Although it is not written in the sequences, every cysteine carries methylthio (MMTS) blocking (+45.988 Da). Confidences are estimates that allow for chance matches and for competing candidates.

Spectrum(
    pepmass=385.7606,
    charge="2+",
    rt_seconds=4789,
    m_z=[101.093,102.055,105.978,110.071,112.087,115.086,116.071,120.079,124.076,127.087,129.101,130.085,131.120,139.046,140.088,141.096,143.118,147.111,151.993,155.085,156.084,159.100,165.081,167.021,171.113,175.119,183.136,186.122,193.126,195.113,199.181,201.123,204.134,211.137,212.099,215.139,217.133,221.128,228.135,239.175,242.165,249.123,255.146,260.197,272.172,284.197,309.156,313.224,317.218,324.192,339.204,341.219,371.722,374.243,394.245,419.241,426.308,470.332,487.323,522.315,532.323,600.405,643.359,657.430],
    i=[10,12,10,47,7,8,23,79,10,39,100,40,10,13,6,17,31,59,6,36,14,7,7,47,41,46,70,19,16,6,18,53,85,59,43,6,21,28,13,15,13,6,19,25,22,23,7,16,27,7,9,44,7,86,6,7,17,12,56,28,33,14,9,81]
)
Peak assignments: 147.11 -> y1 +K; 204.13 -> y2 +G; 317.22 -> y3 +L; 374.24 -> y4 +G; 487.32 -> y5 +I; 600.41 -> y6 +I; 657.43 -> y7 +G; 171.11 -> b2 +IG; 284.20 -> b3 +I; 129.10 -> y1-H2O; 130.09 -> y1-NH3; 186.12 -> y2-H2O; 143.12 -> a2; 228.14 -> internal GLG; 341.22 -> internal GIIG
Top hit: IGIIGLGK [99%]
Modified residues: none | Formula: C36H67N9O9 | Precursor mass error: +0.6 ppm | Explained intensity: 41% | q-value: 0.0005

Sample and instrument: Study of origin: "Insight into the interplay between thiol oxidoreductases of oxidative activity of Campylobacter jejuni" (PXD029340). The sample derives from Campylobacter jejuni subsp. jejuni 81116. Sample conditions: strain: 81116; genome: CP000814; material: cells; extract: periplasmic proteins (osmotic shock, TCA precipitation); medium: BHI with 5% fetal bovine serum; time: 16-18 h; setting: microaerobic, 37 °C. Digestion was done with trypsin. MS used: Q Exactive.